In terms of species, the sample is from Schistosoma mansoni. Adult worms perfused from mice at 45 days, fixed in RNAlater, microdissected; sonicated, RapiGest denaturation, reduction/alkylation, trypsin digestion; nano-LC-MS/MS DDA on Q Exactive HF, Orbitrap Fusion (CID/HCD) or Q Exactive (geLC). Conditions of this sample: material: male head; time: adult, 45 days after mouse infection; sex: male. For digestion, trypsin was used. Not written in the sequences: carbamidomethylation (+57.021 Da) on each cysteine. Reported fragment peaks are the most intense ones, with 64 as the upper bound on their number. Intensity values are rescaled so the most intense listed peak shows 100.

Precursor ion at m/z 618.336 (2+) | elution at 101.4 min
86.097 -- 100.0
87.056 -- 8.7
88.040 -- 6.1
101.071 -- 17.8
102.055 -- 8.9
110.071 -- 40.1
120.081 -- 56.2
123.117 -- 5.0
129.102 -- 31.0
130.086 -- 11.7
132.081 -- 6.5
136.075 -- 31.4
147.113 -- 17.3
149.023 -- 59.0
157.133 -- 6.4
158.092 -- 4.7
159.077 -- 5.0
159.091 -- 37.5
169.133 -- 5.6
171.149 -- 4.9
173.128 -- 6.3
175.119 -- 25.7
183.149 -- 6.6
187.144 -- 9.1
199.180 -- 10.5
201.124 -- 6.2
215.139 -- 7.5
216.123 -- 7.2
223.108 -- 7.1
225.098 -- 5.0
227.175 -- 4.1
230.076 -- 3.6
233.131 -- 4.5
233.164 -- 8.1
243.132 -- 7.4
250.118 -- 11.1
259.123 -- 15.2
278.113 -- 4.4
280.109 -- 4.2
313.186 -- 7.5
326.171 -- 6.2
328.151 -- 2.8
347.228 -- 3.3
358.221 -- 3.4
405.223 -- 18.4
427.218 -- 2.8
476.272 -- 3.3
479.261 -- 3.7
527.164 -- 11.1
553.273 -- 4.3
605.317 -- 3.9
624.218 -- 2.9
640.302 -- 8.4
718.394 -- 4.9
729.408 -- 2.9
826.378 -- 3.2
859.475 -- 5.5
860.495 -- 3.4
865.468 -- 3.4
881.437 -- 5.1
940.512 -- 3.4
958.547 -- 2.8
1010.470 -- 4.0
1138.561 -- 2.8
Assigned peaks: 86.10 (imm(L/I)) | 87.06 (a_1) | 136.08 (imm(Y)) | 158.09 (y_1-17) | 159.09 (imm(W)) | 175.12 (y_1) | 250.12 (a_2) | 278.11 (b_2) | 859.48 (y_8) | 958.55 (y_9)
Peptide call: NYVAATAWALR (low, 40%)
Observed mass: 1234.657 Da